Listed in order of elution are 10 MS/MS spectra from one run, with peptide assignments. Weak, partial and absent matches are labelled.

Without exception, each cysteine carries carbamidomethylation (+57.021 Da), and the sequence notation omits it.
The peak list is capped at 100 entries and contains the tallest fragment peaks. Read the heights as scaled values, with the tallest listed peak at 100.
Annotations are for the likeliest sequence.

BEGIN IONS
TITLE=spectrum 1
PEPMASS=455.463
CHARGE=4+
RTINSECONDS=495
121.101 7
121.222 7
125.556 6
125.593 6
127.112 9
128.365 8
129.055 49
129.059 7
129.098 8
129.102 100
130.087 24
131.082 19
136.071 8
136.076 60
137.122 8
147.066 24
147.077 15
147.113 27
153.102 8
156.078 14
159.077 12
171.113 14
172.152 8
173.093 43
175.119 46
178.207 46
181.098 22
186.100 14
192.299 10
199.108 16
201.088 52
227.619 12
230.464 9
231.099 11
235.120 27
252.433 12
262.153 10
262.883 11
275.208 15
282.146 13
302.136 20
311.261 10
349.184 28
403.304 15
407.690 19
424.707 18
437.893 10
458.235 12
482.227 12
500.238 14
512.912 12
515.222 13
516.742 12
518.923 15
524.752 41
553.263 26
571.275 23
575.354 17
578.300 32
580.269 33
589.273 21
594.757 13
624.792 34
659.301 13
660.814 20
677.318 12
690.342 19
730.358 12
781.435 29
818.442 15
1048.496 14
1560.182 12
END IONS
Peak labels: 129.10 -> y1-18, 130.09 -> y1-17, 147.11 -> y1, 173.09 -> a2, 201.09 -> b2, 275.21 -> y2, 302.14 -> b3, 403.30 -> y3, 458.24 -> y8-18^2, 482.23 -> b5-18, 500.24 -> b5, 524.75 -> y9^2, 553.26 -> b6-18, 571.28 -> b6, 575.35 -> y5, 580.27 -> y10-18^2, 589.27 -> y10^2, 624.79 -> y11^2, 818.44 -> y7, 1048.50 -> y9
Putative peptide: AETPTAAEDDNEGDKKK (prob. 99%)
Share of listed intensity explained: 39%
Backbone bonds with an ion: 11 of 16
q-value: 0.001
Protein's organism: Homo sapiens
Observed mass: 1817.823 Da

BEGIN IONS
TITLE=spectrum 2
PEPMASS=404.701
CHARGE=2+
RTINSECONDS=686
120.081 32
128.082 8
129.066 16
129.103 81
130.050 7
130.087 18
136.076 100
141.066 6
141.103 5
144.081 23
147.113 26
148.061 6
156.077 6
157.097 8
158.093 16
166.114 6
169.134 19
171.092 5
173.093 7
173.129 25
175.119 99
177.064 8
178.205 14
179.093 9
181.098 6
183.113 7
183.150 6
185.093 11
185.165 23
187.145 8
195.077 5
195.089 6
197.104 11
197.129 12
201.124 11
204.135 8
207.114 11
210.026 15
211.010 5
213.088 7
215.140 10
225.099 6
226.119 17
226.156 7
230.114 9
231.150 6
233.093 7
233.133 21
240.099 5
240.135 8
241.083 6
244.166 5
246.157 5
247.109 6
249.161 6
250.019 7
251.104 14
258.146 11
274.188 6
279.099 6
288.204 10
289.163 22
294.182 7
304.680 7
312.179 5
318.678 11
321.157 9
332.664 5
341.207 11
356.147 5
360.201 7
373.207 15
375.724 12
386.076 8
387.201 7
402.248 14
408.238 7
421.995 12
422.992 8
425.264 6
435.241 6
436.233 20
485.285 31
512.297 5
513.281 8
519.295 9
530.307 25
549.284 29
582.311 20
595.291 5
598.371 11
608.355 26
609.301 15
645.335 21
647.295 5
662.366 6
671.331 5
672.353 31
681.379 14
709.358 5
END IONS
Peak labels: 136.08 -> imm. Y, 158.09 -> y1-17, 175.12 -> y1, 251.10 -> a2, 279.10 -> b2, 289.16 -> y3, 402.25 -> y4, 513.28 -> y5-17, 530.31 -> y5, 645.34 -> y6
Putative peptide: YDQLGGR (prob. 80%)
Observed mass: 807.387 Da

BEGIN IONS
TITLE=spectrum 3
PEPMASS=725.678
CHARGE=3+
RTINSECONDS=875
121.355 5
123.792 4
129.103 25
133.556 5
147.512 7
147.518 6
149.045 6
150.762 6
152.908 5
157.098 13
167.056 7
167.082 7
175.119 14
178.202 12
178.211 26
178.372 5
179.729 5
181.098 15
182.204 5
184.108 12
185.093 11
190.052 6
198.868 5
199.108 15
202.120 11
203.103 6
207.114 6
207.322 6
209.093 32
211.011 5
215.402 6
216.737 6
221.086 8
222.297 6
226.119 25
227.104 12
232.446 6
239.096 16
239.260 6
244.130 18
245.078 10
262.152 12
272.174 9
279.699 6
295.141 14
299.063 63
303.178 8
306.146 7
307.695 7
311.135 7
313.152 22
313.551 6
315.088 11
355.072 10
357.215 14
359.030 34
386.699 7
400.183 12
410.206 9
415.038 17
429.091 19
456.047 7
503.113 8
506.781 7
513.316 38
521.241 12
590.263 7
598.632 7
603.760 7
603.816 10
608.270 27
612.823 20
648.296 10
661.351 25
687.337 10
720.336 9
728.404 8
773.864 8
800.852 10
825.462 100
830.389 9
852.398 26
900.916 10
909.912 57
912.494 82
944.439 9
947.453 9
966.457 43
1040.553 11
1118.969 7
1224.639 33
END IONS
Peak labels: 175.12 -> y1, 226.12 -> b2-18, 227.10 -> b2-17, 244.13 -> b2, 272.17 -> y2, 357.22 -> b3, 687.34 -> y18^3, 830.39 -> b8, 852.40 -> y15^2, 909.91 -> y16^2, 966.46 -> y17^2
Putative peptide: DKIDGTAEETEEREQATPR (prob. 90%)
Share of listed intensity explained: 18%
Backbone bonds with an ion: 7 of 18
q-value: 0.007
Protein's organism: Homo sapiens
Observed mass: 2174.012 Da
Likely co-fragmented peptide: EPPSQSPNTPLQR, 2+, precursor 725.87. Ions: 303.18 -> y2, 513.32 -> y4, 728.40 -> y6, 825.46 -> y7, 912.49 -> y8, 1040.55 -> y9, 1224.64 -> y11

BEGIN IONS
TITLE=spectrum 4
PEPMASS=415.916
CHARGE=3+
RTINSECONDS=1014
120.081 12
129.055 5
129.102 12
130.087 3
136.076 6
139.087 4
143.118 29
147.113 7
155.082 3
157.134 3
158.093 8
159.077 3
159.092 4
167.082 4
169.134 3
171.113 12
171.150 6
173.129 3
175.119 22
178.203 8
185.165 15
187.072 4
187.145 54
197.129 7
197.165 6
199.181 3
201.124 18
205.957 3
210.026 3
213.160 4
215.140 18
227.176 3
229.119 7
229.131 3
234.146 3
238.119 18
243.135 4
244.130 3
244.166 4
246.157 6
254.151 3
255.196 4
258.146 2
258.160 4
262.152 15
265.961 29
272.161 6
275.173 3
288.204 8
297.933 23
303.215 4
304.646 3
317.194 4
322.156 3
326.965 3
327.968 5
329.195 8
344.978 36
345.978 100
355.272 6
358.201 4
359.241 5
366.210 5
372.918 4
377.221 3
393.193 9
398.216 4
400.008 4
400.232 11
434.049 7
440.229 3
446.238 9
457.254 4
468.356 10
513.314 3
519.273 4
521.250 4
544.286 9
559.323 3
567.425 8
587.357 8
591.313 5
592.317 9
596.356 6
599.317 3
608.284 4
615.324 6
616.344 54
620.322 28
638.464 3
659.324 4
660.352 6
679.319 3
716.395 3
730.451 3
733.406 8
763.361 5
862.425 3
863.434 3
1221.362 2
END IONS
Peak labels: 158.09 -> y1-17, 169.13 -> b3-18^2, 175.12 -> y1, 304.65 -> y5^2, 322.16 -> y2, 329.20 -> y3-64, 355.27 -> b3, 393.19 -> y3, 446.24 -> y8^2, 457.25 -> y4-64, 468.36 -> b4, 521.25 -> y4, 544.29 -> y5-64, 559.32 -> y10^2, 567.43 -> b5, 608.28 -> y5, 615.32 -> y6-64, 638.46 -> b6, 679.32 -> y6
Putative peptide: KLIIVASQAM[Oxidation]R (prob. 90%)
Share of listed intensity explained: 14%
Backbone bonds with an ion: 9 of 10
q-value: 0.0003
Protein's organism: Homo sapiens
Observed mass: 1244.726 Da

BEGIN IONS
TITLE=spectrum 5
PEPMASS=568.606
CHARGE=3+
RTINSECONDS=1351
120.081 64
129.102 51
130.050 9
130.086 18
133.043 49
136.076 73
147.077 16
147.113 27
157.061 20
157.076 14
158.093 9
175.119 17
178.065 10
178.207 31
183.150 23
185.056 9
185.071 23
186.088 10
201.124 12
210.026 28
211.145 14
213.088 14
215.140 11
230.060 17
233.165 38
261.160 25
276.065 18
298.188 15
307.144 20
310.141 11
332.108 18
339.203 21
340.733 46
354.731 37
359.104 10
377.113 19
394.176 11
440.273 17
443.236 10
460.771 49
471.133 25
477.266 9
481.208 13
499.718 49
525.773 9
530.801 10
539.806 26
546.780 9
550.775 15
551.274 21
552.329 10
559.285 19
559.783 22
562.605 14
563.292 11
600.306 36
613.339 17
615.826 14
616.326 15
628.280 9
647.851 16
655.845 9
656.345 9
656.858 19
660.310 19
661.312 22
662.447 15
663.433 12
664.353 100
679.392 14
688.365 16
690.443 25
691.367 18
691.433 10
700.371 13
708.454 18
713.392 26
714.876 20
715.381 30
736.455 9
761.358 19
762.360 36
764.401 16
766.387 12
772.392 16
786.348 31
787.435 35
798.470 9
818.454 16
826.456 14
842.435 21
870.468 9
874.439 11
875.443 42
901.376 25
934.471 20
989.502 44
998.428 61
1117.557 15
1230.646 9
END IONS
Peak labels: none
Putative peptide: unassigned
Observed mass: 1702.796 Da

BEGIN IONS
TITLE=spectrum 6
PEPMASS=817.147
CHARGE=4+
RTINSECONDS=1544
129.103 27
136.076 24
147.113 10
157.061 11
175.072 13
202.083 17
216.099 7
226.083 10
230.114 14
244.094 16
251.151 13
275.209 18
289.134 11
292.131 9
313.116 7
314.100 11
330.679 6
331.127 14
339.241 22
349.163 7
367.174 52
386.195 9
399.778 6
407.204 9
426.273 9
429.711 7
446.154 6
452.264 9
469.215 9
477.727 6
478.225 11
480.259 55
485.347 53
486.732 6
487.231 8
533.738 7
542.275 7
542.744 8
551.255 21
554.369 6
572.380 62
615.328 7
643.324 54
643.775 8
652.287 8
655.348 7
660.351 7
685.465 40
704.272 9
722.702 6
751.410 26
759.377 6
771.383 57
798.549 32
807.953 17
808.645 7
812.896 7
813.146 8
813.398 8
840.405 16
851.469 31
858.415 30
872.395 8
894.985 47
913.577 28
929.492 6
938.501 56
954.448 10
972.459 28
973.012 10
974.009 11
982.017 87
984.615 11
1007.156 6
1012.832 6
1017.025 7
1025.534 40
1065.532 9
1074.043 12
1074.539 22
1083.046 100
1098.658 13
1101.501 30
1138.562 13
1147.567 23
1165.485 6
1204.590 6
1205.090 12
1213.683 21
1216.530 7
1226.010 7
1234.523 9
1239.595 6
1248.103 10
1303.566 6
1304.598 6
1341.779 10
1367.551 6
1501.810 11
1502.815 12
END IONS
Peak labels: none
Putative peptide: unassigned
Observed mass: 3264.559 Da

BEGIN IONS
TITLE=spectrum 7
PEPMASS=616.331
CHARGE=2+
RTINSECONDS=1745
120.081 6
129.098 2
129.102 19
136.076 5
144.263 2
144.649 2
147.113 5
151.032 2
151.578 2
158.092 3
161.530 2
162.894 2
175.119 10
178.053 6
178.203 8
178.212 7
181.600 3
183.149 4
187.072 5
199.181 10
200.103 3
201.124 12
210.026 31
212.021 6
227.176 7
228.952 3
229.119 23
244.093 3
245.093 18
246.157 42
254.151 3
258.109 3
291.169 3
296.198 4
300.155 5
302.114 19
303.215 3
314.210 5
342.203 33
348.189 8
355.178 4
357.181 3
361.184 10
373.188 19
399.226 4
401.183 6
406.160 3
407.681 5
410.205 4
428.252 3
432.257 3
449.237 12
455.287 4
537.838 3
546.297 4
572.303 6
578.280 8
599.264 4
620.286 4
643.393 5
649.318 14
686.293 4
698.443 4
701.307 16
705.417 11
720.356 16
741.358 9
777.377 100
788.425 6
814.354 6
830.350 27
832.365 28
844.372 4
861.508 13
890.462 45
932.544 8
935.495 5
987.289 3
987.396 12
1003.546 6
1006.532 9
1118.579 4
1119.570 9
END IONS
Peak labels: 129.10 -> y1-18, 147.11 -> y1, 200.10 -> internal GAA, 201.12 -> a2, 229.12 -> b2, 291.17 -> y3, 314.21 -> a3, 342.20 -> b3, 348.19 -> y4, 399.23 -> internal DILG, 449.24 -> y5, 455.29 -> b4, 578.28 -> y6, 649.32 -> y7, 720.36 -> y8, 777.38 -> y9, 890.46 -> y10, 1003.55 -> y11, 1118.58 -> y12
Putative peptide: LDILGAAETGSGK (prob. 99%)
Share of listed intensity explained: 40%
Backbone bonds with an ion: 11 of 12
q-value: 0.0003
Protein's organism: Homo sapiens
Observed mass: 1230.647 Da

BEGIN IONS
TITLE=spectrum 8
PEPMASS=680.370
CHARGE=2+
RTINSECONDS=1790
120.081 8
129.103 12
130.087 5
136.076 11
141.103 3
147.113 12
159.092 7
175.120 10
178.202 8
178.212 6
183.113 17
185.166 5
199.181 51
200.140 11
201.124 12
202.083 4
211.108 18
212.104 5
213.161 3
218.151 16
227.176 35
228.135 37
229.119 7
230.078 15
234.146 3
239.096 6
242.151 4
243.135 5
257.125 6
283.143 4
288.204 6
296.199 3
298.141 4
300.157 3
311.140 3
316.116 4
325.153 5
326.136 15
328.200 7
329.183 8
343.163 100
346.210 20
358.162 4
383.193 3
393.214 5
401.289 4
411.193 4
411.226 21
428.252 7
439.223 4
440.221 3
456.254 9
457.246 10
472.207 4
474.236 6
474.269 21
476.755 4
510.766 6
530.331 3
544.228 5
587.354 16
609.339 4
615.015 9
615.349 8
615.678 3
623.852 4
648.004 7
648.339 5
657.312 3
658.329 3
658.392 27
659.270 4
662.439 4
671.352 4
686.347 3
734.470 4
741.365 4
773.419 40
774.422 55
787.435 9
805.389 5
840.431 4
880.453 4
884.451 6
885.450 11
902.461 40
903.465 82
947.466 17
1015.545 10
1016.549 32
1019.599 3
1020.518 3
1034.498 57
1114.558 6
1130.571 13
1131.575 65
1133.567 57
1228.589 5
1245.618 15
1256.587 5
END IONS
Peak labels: 175.12 -> y1, 199.18 -> a2, 227.18 -> b2, 288.20 -> y2, 401.29 -> y3, 474.24 -> y7^2, 530.33 -> y4, 658.39 -> y5, 787.44 -> y6, 947.47 -> y7, 1034.50 -> y8, 1133.57 -> y9
Putative peptide: LIVSCEQEILR (prob. 99%)
Share of listed intensity explained: 22%
Backbone bonds with an ion: 9 of 10
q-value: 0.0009
Protein's organism: Homo sapiens
Observed mass: 1358.725 Da
Likely co-fragmented peptide: LNDLEDALQQAK, 2+, precursor 679.35. Ions: 147.11 -> y1, 218.15 -> y2, 228.14 -> b2, 343.16 -> b3, 346.21 -> y3, 474.27 -> y4, 587.35 -> y5, 773.42 -> y7, 902.46 -> y8, 1015.55 -> y9, 1130.57 -> y10

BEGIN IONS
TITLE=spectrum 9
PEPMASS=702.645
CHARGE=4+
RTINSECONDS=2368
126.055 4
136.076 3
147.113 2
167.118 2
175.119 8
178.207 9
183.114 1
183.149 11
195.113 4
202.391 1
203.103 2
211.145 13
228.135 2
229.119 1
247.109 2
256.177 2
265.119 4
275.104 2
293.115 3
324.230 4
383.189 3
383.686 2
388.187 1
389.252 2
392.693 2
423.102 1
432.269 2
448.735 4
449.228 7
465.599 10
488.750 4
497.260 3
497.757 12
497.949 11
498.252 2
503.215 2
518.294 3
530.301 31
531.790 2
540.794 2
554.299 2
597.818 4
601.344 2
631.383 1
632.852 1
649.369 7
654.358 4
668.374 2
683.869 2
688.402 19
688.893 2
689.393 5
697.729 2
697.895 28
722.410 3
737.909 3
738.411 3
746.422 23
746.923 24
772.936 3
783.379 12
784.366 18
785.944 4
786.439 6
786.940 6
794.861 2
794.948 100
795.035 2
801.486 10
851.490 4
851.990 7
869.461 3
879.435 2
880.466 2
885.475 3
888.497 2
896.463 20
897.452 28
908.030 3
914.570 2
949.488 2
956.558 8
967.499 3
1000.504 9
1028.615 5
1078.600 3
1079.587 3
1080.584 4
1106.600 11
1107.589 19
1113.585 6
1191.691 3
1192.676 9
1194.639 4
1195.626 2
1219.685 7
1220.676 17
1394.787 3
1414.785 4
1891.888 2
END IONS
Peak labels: 167.12 -> internal PP-28, 175.12 -> y1, 183.15 -> internal LP-28, 195.11 -> internal PP, 211.15 -> internal LP, 324.23 -> internal LPL, 383.19 -> b7-18^2, 432.27 -> y3, 448.74 -> b8^2, 465.60 -> y13^3, 488.75 -> b9-17^2, 497.26 -> b9^2, 497.95 -> y14^3, 530.30 -> y15^3, 601.34 -> b11-18^2, 649.37 -> y12^2, 688.89 -> y13-18^2, 697.90 -> y13^2, 737.91 -> y14-17^2, 738.41 -> y14-17^2 M+1, 746.42 -> y14^2, 746.92 -> b14-18^2, 783.38 -> b7, 785.94 -> y15-18^2, 786.44 -> y15-17^2, 786.94 -> y15-17^2 M+1, 794.95 -> y15^2, 851.49 -> y16^2, 851.99 -> y16^2 M+1, 879.44 -> b8-17, 896.46 -> b8, 908.03 -> y17^2, 956.56 -> y18^2, 1078.60 -> a10, 1106.60 -> b10, 1191.69 -> a11, 1219.69 -> b11, 1220.68 -> y23^2, 1394.79 -> y13
Putative peptide: RNPNATELPLLPPPPSLPTIGAETRR (prob. 90%)
Share of listed intensity explained: 61%
Backbone bonds with an ion: 11 of 25
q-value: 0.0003
Protein's organism: Homo sapiens
Observed mass: 2806.551 Da

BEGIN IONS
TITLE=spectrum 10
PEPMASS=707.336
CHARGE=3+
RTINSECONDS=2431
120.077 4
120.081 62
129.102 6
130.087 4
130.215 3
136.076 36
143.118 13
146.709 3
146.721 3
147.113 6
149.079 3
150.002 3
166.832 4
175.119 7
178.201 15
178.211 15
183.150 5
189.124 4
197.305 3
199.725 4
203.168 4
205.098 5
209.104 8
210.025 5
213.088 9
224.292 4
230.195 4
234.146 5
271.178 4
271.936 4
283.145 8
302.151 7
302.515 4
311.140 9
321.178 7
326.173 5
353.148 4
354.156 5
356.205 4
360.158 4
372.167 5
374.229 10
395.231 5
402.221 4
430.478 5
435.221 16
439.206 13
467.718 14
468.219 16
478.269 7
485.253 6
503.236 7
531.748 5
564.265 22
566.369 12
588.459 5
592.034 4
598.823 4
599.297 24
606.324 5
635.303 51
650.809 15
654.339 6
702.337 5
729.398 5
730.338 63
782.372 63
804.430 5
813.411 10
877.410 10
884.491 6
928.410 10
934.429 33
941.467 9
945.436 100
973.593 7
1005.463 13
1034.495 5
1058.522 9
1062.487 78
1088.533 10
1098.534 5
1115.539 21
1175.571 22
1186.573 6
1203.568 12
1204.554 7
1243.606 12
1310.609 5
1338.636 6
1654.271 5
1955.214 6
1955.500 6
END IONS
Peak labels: 120.08 -> imm. F, 129.10 -> y1-18, 130.09 -> y1-17, 136.08 -> imm. Y, 147.11 -> y1, 205.10 -> internal FG, 209.10 -> b2, 234.15 -> y2, 283.15 -> internal YF-28, 311.14 -> internal YF, 321.18 -> y3, 354.16 -> b3-18, 372.17 -> b3, 435.22 -> y4, 439.21 -> b8^2, 467.72 -> b9^2, 468.22 -> b9^2 M+1, 485.25 -> b4, 503.24 -> b10^2, 531.75 -> b11^2, 564.27 -> y5, 599.30 -> b6, 635.30 -> y6, 702.34 -> a7, 730.34 -> b7, 782.37 -> y7, 877.41 -> b8, 928.41 -> y8-17, 934.43 -> b9, 945.44 -> y8, 1005.46 -> b10, 1034.50 -> a11, 1058.52 -> y9, 1062.49 -> b11, 1115.54 -> y10, 1175.57 -> b12, 1186.57 -> y11, 1243.61 -> y12, 1338.64 -> b13
Putative peptide: HAYIGGMFGAGIYFAENSSK (prob. 99%)
Share of listed intensity explained: 71%
Backbone bonds with an ion: 17 of 19
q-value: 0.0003
Observed mass: 2118.986 Da

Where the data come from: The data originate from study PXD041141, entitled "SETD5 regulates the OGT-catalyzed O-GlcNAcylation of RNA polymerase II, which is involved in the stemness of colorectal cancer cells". Species sampled: Homo sapiens. The study asks how SETD5 drives stemness of colorectal cancer cells and whether it mediates OGT-catalyzed O-GlcNAcylation of RNA polymerase II. For mass spectrometry, Flag-tagged SETD5 was expressed in HEK293T cells together with OGT under OGA inhibitor (Thiamet-G) treatment, immunoprecipitated, and gel-digested to map its O-GlcNAcylation sites. Anti-FLAG immunoprecipitation of SETD5, SDS-PAGE band excision, in-gel tryptic digestion; nanoLC C18 on an Orbitrap Fusion Lumos with HCD and oxonium-ion-triggered EThcD, data-dependent acquisition. Sample conditions: material: cells; genotype: overexpression of Flag-tagged SETD5 and OGT; treatment: Thiamet-G (OGA inhibitor); extract: anti-FLAG immunoprecipitation, SETD5 gel band in-gel tryptic digest. Protease for the digest: trypsin. Instrument: Orbitrap Fusion Lumos, HCD.